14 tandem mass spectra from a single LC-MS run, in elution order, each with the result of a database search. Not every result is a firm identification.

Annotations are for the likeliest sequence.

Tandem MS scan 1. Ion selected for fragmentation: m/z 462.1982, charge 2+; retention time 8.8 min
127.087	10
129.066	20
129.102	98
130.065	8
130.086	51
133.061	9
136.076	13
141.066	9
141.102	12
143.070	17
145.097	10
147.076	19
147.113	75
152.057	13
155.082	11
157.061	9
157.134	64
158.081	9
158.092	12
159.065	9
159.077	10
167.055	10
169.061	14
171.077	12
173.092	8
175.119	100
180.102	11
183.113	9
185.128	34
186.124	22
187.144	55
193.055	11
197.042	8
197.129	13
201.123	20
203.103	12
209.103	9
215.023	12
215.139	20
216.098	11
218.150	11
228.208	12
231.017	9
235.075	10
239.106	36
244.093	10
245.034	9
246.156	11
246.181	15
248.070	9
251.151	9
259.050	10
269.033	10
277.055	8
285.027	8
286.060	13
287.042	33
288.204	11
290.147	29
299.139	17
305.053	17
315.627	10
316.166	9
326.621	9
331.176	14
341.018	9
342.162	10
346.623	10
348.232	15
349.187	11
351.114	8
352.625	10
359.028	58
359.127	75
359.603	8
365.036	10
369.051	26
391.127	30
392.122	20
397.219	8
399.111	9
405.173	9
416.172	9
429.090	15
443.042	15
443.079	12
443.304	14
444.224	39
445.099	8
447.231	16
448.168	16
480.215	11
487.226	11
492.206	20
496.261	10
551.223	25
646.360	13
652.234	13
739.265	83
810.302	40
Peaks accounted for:
175.119: y(1) +R
290.147: y(2) +D
405.173: y(3) +D
492.206: y(4) +S
652.234: y(5) +C(cam)
326.621: y(5)++
739.265: y(6) +S
810.302: y(7) +A
185.128: b(2) +LA
158.092: y(1)-NH3
157.134: a(2)
Candidate sequences:
* LASC(cam)SDDR [99%]
Calculated mass: 922.3814 Da | Matched intensity: 22% | From protein: Probable cytosolic iron-sulfur protein assembly protein CIAO1 (CIAO1, O76071) | Location: 209-216 | Observed mass: 922.382 Da | Residues the ladder does not order: none

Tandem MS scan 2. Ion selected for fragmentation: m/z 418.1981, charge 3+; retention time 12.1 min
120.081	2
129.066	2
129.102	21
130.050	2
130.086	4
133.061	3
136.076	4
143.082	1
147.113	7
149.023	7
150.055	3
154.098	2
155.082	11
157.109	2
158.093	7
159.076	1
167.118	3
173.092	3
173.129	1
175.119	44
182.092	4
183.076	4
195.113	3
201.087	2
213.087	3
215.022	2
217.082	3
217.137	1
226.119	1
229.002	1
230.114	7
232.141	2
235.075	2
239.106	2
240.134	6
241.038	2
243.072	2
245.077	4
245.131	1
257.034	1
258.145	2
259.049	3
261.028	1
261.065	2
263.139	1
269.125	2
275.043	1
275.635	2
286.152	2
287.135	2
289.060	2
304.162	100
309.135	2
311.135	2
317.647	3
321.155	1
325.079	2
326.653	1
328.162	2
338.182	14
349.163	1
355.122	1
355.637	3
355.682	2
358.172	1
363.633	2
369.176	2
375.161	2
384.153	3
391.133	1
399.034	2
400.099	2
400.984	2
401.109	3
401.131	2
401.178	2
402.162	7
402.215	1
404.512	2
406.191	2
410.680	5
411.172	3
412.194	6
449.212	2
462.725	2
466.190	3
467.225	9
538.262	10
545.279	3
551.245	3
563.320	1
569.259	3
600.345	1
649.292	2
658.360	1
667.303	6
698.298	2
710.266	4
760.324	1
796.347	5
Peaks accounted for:
175.119: y(1) +R
338.182: y(2) +Y
467.225: y(3) +E
538.262: y(4) +A
667.303: y(5) +E
796.347: y(6) +E
462.725: y(7)++ +K
157.109: y(1)-H2O
158.093: y(1)-NH3
321.155: y(2)-NH3
449.212: y(3)-H2O
649.292: y(5)-H2O
182.092: b(2)-H2O
183.076: b(2)-NH3
311.135: b(3)-H2O
569.259: b(5)-NH3
698.298: b(6)-NH3
349.163: b(6)-H2O++
412.194: p-H2O+++
136.076: Imm-Y
Candidate sequences:
* QAEKEEAEYR [99%]
Calculated mass: 1251.5731 Da | Matched intensity: 30% | From protein: Insulin-like growth factor 1 receptor (IGF1R, P08069) | Location: 710-719 | Observed mass: 1251.572 Da | Residues the ladder does not order: Q1-E3

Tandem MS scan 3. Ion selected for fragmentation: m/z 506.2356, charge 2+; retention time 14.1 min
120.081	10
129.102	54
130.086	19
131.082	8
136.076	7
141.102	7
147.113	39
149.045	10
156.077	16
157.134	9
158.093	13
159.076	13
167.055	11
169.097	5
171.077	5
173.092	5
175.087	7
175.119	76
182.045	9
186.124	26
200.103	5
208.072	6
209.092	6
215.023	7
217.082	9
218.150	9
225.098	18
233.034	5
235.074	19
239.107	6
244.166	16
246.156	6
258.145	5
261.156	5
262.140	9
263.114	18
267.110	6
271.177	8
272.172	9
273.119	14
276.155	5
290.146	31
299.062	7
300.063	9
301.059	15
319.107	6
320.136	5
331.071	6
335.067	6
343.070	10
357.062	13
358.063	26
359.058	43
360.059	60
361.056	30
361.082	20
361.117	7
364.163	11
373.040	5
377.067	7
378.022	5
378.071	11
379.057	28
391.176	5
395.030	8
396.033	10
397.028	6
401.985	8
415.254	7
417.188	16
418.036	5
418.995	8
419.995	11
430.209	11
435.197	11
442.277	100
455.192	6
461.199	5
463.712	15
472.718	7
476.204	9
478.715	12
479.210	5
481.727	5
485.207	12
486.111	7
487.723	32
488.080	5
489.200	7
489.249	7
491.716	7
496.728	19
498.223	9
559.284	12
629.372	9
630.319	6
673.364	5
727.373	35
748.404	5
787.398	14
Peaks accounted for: none made
Candidate sequences: unassigned
Observed mass: 1010.457 Da

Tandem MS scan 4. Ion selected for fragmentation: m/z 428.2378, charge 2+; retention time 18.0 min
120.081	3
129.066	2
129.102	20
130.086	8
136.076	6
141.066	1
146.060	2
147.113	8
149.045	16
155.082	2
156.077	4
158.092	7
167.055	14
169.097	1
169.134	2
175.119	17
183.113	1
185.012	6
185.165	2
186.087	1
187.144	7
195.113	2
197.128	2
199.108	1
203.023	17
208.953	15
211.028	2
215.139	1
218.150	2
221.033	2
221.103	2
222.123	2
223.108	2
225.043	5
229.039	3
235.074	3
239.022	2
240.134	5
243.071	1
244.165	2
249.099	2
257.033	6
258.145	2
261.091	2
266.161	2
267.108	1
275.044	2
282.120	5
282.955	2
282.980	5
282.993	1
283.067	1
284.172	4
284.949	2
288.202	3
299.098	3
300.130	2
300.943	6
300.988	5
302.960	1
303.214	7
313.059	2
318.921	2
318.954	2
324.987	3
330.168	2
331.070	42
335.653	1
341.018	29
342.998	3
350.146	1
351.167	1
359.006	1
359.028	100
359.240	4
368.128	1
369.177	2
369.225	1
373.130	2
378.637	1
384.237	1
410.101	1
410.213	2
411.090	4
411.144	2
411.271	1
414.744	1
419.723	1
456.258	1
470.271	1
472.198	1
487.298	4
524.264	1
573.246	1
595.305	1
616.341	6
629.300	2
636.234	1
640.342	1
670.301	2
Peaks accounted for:
175.119: y(1) +R
288.202: y(2) +L
359.240: y(3) +A
487.298: y(4) +Q
616.341: y(5) +E
240.134: b(2) +(pyro)-QK
369.177: b(3) +E
158.092: y(1)-NH3
470.271: y(4)-NH3
222.123: b(2)-H2O
223.108: b(2)-NH3
351.167: b(3)-H2O
419.723: p-NH3++
Candidate sequences:
* (pyro)-QKEQALR [90%]
Calculated mass: 854.4610 Da | Matched intensity: 11% | From protein: NF-kappa-B essential modulator (IKBKG, Q9Y6K9) | Location: 117-123 | Observed mass: 854.461 Da | Residues the ladder does not order: Q1-K2

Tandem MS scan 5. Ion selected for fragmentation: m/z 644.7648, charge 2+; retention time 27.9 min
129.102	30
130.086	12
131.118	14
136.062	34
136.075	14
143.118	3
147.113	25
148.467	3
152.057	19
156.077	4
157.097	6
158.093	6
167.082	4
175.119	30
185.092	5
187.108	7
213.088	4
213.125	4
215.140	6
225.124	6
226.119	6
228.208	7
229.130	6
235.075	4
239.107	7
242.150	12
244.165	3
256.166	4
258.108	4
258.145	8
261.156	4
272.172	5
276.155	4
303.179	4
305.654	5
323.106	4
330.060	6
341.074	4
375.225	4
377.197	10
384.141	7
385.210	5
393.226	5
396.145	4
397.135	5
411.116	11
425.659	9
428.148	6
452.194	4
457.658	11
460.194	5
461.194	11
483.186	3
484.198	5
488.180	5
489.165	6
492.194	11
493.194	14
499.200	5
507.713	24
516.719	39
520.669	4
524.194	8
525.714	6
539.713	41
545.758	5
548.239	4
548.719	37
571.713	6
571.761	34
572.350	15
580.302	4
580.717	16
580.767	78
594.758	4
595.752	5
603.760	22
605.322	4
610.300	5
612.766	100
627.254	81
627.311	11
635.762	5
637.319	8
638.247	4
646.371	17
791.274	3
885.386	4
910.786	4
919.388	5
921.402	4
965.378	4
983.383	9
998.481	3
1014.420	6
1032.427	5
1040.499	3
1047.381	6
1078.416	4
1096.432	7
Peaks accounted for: none made
Candidate sequences: no confident match
Observed mass: 1287.515 Da

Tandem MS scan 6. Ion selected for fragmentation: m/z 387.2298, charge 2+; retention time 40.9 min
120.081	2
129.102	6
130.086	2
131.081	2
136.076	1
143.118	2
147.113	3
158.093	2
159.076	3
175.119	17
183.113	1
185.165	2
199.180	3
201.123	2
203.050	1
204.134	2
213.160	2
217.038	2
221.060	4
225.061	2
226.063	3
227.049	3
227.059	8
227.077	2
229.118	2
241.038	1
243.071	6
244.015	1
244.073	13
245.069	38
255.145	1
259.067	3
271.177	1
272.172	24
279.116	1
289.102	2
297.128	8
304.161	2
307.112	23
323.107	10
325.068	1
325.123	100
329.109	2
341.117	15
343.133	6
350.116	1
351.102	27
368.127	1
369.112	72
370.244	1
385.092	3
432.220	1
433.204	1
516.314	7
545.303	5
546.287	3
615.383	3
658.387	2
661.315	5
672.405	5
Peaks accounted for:
175.119: y(1) +R
304.161: y(2) +E
516.314: y(4) +IV
615.383: y(5) +V
159.076: b(2) +GT
158.093: y(1)-NH3
131.081: a(2)
Candidate sequences:
* GTVIVER [45%]
* anything else [55%]
Observed mass: 772.445 Da

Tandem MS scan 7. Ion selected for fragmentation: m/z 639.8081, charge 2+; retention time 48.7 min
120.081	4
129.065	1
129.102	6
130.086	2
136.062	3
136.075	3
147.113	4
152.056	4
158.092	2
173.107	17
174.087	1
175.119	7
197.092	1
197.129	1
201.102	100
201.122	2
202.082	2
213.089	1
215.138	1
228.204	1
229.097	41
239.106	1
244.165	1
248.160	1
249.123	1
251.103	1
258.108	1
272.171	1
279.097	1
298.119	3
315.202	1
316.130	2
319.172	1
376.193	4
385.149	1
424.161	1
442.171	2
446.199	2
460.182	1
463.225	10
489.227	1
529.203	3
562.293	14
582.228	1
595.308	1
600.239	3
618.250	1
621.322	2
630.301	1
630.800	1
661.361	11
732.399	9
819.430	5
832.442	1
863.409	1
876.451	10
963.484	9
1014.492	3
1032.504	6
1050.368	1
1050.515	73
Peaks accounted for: none made
Candidate sequences: no reliable match
Observed mass: 1277.602 Da

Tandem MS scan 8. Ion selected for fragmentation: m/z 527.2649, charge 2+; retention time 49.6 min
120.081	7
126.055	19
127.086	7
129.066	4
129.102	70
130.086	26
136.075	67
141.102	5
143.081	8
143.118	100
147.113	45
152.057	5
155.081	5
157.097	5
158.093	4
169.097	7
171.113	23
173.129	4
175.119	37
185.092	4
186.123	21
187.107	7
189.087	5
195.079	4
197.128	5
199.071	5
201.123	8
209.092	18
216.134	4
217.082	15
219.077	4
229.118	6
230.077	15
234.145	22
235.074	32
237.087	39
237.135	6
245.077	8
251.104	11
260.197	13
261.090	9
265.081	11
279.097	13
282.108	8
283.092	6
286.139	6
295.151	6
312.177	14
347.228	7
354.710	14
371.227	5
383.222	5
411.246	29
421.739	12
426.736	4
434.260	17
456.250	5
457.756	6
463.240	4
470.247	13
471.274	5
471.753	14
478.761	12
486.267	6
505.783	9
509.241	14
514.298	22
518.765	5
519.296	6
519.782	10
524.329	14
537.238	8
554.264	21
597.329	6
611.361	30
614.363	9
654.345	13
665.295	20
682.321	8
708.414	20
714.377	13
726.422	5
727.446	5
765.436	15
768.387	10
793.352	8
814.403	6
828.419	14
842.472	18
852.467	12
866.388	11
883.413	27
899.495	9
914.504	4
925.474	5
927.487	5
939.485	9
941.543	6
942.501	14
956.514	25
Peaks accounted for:
147.113: y(1) +K
234.145: y(2) +S
347.228: y(3) +I
434.260: y(4) +S
597.329: y(5) +Y
654.345: y(6) +G
768.387: y(7) +N
883.413: y(8) +D
171.113: b(2) +GL
286.139: b(3) +D
129.102: y(1)-H2O
130.086: y(1)-NH3
216.134: y(2)-H2O
866.388: y(8)-NH3
143.118: a(2)
136.075: Imm-Y
Candidate sequences:
* GLDNGYSISK [99%]
Calculated mass: 1052.5138 Da | Matched intensity: 33% | From protein: Receptor-type tyrosine-protein kinase FLT3 (FLT3, P36888) | Location: 396-405 | Observed mass: 1052.515 Da | Residues the ladder does not order: G1-L2

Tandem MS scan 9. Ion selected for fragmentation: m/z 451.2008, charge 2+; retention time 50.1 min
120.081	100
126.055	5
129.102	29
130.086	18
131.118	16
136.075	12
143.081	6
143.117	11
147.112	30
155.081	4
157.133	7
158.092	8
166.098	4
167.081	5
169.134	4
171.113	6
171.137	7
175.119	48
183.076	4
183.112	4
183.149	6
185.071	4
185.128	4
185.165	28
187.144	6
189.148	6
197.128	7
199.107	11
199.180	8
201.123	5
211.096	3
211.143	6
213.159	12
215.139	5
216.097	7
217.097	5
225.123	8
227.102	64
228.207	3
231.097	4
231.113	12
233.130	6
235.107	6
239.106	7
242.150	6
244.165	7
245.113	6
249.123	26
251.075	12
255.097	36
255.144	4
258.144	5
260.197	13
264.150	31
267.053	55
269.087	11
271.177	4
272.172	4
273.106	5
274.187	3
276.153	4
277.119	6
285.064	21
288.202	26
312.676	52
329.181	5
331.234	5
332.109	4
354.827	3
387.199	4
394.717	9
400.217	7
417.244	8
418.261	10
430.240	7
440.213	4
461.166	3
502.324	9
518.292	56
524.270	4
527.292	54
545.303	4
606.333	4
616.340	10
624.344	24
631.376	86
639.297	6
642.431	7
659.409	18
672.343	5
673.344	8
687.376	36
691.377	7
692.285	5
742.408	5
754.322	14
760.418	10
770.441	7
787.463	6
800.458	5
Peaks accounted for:
147.112: y(1) +K
276.153: y(2) +E
524.270: y(4) +TF
639.297: y(5) +D
754.322: y(6) +D
129.102: y(1)-H2O
130.086: y(1)-NH3
258.144: y(2)-H2O
461.166: b(4)-H2O
235.107: a(2)
120.081: Imm-F
Candidate sequences:
* FDDTFEK [90%]
Calculated mass: 900.3865 Da | Matched intensity: 16% | From protein: Serine/threonine-protein kinase NLK (NLK, Q9UBE8) | Location: 463-469 | Observed mass: 900.387 Da | Residues the ladder does not order: T4-F5

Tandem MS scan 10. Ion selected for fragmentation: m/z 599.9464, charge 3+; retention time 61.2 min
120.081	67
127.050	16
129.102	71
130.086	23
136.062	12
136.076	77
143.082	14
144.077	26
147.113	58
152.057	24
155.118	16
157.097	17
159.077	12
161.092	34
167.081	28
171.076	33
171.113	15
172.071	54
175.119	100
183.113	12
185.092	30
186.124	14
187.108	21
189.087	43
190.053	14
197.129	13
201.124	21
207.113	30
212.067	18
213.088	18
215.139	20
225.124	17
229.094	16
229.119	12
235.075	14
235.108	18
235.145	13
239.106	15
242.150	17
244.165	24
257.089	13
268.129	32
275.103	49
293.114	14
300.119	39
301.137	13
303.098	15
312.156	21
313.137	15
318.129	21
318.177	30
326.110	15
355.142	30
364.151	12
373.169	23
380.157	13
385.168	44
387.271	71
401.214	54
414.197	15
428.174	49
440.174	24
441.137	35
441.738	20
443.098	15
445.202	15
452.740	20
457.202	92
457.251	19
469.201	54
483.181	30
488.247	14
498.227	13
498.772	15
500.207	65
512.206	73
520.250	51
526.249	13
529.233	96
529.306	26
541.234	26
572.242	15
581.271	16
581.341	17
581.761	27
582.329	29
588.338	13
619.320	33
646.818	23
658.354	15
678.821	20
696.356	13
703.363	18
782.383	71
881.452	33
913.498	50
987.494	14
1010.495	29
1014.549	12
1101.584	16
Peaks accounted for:
175.119: y(1) +R
401.214: y(3) +PE
529.306: y(4) +K
658.354: y(5) +E
678.821: y(10)++
172.071: b(2) +NG
229.094: b(3) +G
646.818: y(10)-CH4SO++
212.067: b(3)-NH3
326.110: b(4)-NH3
144.077: a(2)
136.076: Imm-Y
Candidate sequences:
* NGGNVLQM(ox)M(ox)YEKPER [90%]
Calculated mass: 1796.8186 Da | Matched intensity: 16% | From protein: Deoxycytidine kinase (DCK, P27707) | Location: 77-91 | Observed mass: 1796.817 Da | Residues the ladder does not order: N1-G2, N4-V5, L6-Y10, P13-E14

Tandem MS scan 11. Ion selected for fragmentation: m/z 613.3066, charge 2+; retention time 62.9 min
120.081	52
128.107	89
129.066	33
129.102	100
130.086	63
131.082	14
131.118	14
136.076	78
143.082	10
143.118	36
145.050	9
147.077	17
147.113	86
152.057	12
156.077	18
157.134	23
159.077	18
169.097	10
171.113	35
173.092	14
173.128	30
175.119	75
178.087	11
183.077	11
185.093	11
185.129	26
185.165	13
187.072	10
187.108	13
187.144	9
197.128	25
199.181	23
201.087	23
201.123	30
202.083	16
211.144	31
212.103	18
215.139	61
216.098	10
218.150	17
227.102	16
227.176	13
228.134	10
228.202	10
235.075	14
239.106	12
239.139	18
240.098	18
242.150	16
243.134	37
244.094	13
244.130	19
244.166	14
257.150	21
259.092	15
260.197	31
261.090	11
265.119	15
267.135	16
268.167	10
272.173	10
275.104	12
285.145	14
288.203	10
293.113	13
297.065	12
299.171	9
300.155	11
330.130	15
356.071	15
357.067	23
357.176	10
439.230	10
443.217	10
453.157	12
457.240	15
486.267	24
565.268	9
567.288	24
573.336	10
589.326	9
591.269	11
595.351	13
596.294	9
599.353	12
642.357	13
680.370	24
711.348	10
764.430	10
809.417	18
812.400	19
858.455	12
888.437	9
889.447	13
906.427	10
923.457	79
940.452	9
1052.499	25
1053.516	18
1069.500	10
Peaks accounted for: none made
Candidate sequences: unidentified
Observed mass: 1224.599 Da

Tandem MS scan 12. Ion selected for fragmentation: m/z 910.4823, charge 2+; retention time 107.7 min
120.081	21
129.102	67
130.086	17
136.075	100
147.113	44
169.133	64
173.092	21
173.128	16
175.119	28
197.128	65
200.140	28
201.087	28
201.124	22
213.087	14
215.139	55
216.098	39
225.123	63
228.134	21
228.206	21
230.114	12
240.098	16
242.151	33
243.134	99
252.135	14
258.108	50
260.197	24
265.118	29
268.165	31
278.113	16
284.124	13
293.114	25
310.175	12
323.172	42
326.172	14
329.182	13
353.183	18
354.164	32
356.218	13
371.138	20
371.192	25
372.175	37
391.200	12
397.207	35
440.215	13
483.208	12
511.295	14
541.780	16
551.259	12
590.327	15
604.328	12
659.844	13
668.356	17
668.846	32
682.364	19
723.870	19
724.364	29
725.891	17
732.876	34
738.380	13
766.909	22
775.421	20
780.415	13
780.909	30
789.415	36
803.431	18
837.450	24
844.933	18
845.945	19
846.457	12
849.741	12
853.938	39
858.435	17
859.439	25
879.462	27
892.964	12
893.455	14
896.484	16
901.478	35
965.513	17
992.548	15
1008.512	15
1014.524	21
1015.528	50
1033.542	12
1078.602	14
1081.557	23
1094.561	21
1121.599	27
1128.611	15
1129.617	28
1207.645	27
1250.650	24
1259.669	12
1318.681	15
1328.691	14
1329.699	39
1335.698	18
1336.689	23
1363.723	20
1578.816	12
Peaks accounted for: none made
Candidate sequences: no peptide assigned
Observed mass: 1818.950 Da

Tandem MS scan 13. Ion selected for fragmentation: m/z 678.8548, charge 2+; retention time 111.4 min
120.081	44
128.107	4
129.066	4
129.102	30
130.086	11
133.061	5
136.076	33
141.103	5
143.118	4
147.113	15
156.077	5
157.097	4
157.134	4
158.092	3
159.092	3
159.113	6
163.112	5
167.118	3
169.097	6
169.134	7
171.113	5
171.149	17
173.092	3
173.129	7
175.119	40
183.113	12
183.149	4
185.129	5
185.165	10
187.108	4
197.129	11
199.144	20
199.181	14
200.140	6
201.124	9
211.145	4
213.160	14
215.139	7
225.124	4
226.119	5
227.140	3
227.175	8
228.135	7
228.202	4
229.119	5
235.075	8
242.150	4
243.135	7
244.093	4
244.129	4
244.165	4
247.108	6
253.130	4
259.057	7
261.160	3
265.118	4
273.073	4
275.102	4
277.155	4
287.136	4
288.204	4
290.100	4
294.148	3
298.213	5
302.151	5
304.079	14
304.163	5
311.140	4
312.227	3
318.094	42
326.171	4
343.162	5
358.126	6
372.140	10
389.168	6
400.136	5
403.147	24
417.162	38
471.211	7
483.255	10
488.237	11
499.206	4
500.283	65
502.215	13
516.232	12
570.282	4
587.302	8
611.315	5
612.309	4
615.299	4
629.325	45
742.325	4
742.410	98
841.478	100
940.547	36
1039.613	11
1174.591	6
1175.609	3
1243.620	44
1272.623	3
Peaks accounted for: none made
Candidate sequences: unknown
Observed mass: 1355.695 Da

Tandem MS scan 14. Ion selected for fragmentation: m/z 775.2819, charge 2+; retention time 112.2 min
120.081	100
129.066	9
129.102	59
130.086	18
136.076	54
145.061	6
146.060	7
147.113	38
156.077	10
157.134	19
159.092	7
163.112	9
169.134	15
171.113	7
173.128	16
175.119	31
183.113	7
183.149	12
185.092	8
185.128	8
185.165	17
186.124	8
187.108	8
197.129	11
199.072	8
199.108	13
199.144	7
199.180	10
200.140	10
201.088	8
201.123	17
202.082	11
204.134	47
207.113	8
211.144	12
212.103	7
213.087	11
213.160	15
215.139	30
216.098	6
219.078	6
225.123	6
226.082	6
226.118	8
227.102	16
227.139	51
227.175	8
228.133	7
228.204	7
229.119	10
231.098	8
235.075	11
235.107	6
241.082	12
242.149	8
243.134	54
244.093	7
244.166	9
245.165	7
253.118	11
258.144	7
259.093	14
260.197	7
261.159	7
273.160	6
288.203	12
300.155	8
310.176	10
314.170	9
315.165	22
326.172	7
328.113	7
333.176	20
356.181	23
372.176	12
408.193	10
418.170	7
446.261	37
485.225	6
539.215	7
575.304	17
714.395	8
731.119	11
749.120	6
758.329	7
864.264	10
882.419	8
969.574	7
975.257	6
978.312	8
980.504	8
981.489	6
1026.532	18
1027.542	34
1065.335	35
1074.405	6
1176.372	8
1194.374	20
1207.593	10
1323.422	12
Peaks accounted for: none made
Candidate sequences: no peptide assigned
Observed mass: 1548.549 Da

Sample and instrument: The biological source of the sample is Homo sapiens. Conditions of this sample: strain: MOLM-14; material: cells; genotype: NRAS G12C; extract: multiplexed kinase inhibitor bead enrichment. Digest: trypsin. MS instrument: Q Exactive HF | fragmentation: HCD.